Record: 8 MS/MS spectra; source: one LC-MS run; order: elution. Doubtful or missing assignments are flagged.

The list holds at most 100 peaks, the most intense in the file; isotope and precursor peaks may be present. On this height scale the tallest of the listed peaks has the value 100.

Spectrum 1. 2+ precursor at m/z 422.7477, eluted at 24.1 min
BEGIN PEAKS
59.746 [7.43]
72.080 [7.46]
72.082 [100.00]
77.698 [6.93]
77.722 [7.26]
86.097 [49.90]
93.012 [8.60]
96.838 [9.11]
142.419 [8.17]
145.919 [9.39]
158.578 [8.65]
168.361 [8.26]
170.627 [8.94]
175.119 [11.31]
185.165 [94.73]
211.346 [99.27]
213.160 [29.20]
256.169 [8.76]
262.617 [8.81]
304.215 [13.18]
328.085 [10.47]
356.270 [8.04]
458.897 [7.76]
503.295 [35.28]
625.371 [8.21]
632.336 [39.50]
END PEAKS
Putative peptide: VLESQLR
Assignment confidence: 50%
Runners-up: none of these, 50%
Precursor neutral mass: 843.481 Da
Identified fragments: 72.082 imm V | 86.097 imm L/I | 175.119 y1+ | 185.165 a2+ | 213.160 b2+ | 503.295 y4+ | 632.336 y5+

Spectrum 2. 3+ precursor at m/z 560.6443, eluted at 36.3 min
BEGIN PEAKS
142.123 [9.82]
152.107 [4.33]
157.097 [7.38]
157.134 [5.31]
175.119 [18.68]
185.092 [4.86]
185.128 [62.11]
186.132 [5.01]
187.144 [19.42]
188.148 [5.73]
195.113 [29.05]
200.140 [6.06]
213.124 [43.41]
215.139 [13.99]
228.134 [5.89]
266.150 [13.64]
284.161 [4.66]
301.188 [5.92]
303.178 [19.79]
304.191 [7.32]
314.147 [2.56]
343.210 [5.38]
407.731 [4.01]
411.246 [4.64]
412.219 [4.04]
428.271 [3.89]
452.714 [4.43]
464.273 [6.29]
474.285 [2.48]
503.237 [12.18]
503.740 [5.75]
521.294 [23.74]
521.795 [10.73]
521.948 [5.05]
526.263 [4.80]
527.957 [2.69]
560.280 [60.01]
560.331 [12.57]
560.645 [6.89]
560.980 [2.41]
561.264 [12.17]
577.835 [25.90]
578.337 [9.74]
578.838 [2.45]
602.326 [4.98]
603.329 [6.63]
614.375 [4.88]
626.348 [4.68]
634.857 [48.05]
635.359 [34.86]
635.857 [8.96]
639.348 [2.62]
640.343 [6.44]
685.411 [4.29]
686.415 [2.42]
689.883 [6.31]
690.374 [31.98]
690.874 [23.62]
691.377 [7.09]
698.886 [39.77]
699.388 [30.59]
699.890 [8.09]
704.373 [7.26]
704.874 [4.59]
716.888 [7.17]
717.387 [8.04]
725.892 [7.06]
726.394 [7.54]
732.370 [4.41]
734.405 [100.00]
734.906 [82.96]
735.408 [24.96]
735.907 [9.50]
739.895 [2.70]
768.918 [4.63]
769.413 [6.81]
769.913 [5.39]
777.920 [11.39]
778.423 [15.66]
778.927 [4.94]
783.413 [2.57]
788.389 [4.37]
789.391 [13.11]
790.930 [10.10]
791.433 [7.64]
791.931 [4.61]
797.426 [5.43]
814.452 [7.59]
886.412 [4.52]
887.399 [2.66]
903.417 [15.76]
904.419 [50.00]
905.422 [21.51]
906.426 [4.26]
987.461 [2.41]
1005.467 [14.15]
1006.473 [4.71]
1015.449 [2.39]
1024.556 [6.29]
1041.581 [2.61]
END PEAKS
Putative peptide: none found
Precursor neutral mass: 1678.911 Da

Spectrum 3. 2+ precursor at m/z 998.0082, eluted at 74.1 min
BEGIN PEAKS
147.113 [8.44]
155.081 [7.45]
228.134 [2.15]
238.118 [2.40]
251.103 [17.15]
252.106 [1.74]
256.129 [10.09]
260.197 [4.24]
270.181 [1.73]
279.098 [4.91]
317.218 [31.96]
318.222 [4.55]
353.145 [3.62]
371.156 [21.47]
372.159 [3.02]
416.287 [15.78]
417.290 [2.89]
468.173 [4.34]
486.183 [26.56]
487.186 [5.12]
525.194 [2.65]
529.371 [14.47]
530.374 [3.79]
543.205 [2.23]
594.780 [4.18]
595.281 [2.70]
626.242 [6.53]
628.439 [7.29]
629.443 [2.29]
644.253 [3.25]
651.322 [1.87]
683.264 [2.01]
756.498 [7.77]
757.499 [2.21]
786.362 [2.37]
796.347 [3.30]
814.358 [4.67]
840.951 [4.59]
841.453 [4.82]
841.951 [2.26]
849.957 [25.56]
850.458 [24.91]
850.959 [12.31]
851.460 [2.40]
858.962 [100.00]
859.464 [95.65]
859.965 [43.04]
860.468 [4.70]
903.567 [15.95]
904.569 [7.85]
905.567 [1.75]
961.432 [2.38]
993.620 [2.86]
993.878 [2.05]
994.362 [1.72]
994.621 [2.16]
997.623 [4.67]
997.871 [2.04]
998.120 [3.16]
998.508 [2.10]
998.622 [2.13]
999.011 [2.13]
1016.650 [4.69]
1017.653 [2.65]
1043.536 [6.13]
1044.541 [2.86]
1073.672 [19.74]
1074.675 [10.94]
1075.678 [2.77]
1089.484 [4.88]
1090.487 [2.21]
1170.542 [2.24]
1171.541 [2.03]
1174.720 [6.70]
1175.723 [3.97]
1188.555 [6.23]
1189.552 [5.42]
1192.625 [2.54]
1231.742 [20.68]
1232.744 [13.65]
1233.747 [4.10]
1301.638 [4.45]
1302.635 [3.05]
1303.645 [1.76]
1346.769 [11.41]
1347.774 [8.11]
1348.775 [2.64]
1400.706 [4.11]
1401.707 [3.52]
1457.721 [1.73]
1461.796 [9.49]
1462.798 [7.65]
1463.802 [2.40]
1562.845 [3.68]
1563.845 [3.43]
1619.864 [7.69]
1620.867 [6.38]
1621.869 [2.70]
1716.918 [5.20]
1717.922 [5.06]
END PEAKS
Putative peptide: unidentified
Precursor neutral mass: 1994.002 Da

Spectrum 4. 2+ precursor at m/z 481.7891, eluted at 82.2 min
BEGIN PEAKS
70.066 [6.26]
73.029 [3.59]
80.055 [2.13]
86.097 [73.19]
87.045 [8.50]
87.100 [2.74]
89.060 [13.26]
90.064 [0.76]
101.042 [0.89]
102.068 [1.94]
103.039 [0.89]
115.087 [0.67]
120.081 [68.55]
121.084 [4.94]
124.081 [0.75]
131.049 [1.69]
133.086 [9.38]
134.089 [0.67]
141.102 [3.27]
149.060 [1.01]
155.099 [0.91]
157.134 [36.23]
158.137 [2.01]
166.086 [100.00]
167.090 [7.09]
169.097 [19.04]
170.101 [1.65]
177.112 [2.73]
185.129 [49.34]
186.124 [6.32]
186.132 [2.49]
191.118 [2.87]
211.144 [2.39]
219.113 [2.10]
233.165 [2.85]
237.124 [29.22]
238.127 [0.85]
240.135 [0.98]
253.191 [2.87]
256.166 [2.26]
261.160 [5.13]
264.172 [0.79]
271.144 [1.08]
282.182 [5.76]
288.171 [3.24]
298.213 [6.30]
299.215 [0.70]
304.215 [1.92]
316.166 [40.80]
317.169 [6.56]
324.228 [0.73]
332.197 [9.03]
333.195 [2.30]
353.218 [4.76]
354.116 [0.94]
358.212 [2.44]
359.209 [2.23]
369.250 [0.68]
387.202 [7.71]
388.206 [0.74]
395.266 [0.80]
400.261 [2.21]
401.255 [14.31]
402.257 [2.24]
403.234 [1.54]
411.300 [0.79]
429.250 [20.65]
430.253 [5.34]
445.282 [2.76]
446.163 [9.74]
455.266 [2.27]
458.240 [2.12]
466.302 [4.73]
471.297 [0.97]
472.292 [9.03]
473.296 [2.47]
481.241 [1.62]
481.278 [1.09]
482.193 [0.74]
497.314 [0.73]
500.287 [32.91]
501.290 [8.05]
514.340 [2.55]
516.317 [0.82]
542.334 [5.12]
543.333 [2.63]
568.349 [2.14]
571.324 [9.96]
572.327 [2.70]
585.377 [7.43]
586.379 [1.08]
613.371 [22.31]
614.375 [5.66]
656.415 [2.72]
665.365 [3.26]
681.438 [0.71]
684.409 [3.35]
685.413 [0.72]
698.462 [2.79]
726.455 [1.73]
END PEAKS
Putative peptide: unassigned
Precursor neutral mass: 961.564 Da

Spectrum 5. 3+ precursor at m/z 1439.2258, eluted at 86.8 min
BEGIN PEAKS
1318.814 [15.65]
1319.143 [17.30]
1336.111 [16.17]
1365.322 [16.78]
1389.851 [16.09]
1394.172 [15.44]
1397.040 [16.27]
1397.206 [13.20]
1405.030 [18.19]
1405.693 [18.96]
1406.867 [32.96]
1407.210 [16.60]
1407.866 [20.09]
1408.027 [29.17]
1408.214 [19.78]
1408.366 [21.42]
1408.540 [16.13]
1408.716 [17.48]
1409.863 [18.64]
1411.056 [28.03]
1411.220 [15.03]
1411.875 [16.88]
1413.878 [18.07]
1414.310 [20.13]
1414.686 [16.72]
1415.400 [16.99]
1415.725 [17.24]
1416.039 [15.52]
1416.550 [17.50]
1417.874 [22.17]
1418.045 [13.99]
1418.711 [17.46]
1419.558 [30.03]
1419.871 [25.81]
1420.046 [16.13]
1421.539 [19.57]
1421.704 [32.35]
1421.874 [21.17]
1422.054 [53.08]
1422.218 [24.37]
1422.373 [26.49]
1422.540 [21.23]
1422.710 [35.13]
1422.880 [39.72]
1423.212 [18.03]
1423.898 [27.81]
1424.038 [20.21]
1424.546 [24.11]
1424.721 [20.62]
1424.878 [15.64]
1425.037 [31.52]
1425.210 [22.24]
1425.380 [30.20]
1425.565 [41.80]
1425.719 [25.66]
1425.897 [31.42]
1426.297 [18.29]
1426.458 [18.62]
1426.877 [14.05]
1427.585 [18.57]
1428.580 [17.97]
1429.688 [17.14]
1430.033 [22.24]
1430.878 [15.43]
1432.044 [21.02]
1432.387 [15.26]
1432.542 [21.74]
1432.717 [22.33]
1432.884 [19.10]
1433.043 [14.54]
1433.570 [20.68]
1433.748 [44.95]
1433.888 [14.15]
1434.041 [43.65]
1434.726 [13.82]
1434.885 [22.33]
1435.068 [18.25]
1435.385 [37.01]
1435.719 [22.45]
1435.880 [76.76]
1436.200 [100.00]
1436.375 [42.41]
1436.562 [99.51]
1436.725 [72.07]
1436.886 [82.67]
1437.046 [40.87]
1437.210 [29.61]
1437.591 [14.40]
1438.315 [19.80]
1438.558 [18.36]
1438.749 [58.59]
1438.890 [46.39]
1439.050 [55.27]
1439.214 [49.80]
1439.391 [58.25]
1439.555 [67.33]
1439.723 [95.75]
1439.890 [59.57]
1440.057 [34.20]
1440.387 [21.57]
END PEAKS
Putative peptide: unknown
Precursor neutral mass: 4314.656 Da

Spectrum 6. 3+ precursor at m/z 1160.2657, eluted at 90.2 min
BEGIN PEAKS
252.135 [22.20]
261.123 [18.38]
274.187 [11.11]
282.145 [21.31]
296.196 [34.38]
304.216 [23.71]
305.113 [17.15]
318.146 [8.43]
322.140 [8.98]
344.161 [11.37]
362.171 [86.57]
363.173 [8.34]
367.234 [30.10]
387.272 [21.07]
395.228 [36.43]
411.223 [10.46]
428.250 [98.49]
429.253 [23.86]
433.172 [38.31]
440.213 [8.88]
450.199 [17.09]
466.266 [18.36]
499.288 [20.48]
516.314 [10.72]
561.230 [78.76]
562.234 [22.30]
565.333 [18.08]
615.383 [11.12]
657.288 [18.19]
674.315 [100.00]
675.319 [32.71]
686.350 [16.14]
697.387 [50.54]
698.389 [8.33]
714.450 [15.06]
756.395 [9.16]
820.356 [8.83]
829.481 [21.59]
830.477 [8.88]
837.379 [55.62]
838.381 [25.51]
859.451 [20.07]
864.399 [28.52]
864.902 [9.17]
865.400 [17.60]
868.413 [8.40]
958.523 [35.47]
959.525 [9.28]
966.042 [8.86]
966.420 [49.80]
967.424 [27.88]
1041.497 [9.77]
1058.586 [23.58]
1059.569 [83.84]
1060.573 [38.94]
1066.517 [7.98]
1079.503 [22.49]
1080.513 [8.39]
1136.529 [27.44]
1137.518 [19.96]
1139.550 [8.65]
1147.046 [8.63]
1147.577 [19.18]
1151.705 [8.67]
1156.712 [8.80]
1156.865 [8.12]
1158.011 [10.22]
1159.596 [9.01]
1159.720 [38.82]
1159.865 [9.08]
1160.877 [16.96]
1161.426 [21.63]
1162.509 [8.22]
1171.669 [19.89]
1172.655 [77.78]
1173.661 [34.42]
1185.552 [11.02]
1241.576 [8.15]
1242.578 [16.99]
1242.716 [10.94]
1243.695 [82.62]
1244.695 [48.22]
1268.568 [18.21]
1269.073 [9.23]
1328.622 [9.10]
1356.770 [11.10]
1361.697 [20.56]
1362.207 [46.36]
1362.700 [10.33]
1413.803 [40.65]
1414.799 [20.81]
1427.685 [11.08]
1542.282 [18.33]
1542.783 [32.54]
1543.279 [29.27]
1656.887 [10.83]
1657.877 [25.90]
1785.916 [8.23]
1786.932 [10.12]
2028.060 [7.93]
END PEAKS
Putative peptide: unknown
Precursor neutral mass: 3477.775 Da

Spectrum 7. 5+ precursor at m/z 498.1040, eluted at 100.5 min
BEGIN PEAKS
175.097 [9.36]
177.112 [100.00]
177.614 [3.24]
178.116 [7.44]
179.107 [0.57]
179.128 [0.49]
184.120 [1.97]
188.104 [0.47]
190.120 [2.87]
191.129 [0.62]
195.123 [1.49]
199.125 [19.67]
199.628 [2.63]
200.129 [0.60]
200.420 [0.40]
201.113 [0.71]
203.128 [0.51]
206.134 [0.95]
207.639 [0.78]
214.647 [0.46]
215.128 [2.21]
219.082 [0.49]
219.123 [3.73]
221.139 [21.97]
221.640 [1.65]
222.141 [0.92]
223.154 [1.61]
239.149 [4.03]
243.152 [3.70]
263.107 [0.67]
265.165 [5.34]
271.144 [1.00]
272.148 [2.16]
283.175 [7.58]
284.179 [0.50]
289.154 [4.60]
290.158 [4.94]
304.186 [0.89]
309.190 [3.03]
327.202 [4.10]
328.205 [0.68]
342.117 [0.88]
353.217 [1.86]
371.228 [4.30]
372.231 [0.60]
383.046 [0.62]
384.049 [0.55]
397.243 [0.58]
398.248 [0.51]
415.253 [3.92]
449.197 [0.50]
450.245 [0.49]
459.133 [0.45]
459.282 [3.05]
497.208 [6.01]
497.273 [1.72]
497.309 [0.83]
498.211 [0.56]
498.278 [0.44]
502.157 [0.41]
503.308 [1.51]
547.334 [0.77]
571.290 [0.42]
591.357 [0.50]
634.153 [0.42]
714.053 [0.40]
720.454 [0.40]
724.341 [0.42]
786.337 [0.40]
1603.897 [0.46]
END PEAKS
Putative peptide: none found
Precursor neutral mass: 2485.484 Da

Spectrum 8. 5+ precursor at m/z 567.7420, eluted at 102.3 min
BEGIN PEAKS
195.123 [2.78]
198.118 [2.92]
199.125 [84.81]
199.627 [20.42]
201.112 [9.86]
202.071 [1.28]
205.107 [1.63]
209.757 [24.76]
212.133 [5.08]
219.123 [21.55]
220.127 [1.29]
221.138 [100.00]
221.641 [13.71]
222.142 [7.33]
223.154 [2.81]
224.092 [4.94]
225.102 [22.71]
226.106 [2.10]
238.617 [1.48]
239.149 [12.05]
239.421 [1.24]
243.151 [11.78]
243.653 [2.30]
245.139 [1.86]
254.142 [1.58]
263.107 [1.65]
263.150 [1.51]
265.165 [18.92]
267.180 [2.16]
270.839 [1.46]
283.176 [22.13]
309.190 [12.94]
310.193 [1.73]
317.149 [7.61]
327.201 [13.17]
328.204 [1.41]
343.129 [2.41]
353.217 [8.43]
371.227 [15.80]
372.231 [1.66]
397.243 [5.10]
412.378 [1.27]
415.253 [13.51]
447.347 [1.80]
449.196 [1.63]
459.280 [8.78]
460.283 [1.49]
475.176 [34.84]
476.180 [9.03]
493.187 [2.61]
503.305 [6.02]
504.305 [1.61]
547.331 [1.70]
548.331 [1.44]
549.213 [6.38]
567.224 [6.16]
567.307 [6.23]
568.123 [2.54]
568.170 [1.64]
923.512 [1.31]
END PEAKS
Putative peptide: unknown
Precursor neutral mass: 2833.674 Da

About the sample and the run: The sample comes from Synechocystis sp. PCC 6803 substr. GT-I. Experimental condition: strain: PCC 6803 substrain GT-I; material: cells; medium: BG-11; setting: turbidostat photobioreactor, artificial day-night light regime, 7% CO2. The sample was digested using trypsin. Spectra from Q Exactive HF, fragmentation method HCD.